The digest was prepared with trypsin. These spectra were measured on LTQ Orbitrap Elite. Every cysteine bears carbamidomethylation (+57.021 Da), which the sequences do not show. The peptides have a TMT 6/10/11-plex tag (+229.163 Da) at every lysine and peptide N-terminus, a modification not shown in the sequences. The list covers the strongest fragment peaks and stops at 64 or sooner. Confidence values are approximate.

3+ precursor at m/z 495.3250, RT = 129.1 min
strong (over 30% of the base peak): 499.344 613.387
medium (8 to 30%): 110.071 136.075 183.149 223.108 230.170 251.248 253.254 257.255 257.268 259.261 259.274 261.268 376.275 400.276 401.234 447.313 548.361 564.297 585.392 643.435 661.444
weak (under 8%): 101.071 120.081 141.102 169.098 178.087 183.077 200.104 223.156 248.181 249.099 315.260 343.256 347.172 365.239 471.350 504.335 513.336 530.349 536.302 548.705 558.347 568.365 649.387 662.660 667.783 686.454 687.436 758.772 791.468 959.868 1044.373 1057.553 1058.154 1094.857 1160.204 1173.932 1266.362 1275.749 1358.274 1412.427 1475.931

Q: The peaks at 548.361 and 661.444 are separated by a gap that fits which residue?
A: The residue matching the gap of 113.083 is leucine or isoleucine (L/I), residue mass 113.084.

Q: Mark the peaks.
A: [(376.275, "y1 +K"), (447.313, "y2 +A"), (548.361, "y3 +T"), (661.444, "y4 +L"), (343.256, "b1 +L"), (400.276, "b2 +G"), (499.344, "b3 +V"), (613.387, "b4 +N"), (530.349, "y3-H2O"), (643.435, "y4-H2O"), (315.260, "a1"), (471.350, "a3"), (585.392, "a4"), (230.170, "intact tag")]

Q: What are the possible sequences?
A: LGVNPILTAK (secure, 99%)

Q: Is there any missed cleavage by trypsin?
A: Zero missed sites.

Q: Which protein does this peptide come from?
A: Filamin (MGAL_10B000650, A0A8B6DL76), residues 304 to 313.

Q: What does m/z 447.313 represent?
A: m/z 447.313 represents y2, namely the last 2 residues (AK), charge 1+.

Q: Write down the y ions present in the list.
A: y1, y2, y3 and y4.